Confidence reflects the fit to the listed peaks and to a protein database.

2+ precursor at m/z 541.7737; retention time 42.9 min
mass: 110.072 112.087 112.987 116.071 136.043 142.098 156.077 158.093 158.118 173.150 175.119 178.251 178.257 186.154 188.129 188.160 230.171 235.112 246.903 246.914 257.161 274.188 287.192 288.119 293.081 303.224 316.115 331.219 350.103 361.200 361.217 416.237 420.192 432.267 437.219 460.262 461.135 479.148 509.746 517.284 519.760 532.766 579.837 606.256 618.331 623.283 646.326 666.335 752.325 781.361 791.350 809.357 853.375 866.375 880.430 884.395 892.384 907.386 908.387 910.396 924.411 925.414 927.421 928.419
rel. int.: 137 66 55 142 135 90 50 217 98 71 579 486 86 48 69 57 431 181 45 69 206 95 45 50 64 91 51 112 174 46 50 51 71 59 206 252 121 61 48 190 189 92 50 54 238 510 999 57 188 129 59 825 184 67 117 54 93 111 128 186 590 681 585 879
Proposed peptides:
#1 [TMT6plex]-TEGEM[Dioxidation]VR - 0.90
Chemical formula: C40[13C]4H76N11[15N]O17S; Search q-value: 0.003; Protein: Cytochrome d ubiquinol oxidase, subunit II (Dhaf_1311, B8G249); Residues: 184-190; Species: Desulfitobacterium hafniense; Observed mass: 1081.533 Da; Order not shown by the fragments: none
Assigned peaks: 112.087 Imm-R-NH3; 158.093 y1-NH3; 175.119 y1; 230.171 tag ion; 257.161 y2-NH3; 274.188 y2; 303.224 a1; 316.115 int(EGE); 331.219 b1; 350.103 int(GEM[Dioxidation]); 420.192 y3-NH3; 432.267 a2; 437.219 y3; 460.262 b2; 479.148 int(EGEM[Dioxidation]); 517.284 b3; 532.766 parent-H2O++; 606.256 y5-NH3; 618.331 a4; 623.283 y5; 646.326 b4; 752.325 y6; 781.361 a5; 791.350 b5-H2O; 809.357 b5

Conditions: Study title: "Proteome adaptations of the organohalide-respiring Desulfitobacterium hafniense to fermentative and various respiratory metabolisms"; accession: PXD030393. Derived from Desulfitobacterium hafniense DCB-2. Sample conditions: strain: DCB-2; material: cells; extract: OFF-Gel peptide fraction; fraction: 02. Enzyme used for proteolysis: trypsin. Mass spectrometer Orbitrap Fusion Lumos, fragmentation HCD.